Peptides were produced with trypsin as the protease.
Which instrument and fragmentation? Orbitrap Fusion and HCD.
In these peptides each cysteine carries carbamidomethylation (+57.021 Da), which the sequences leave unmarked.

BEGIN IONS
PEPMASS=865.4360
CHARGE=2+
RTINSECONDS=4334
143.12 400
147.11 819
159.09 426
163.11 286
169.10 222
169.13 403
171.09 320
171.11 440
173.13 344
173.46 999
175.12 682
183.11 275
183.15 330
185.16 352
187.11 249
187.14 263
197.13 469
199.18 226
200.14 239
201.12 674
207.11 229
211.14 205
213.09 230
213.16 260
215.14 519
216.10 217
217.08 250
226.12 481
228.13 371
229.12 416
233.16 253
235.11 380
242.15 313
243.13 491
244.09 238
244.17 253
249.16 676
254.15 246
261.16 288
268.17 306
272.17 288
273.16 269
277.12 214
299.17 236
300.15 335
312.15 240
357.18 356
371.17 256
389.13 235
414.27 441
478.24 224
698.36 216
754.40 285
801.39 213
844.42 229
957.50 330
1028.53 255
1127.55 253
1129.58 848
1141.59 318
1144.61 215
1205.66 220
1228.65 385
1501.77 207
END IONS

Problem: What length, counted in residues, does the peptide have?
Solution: Length: 15 residues.

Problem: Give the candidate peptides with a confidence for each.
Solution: MPCLVTALSELNEPR (99%)

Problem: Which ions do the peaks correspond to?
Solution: 175.12 = y(1)+, 272.17 = y(2)+, 389.13 = b(3)+, 844.42 = y(7)+, 957.50 = y(8)+, 1028.53 = y(9)+, 1129.58 = y(10)+, 1228.65 = y(11)+, 1501.77 = y(13)+

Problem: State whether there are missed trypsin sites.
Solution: None present.

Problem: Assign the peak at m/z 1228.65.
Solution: The peak at m/z 1228.65 is y(11)+: the last 11 residues (VTALSELNEPR), charge 1+.

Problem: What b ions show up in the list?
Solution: b3.

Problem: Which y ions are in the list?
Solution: y1, y2, y7, y8, y9, y10, y11 and y13.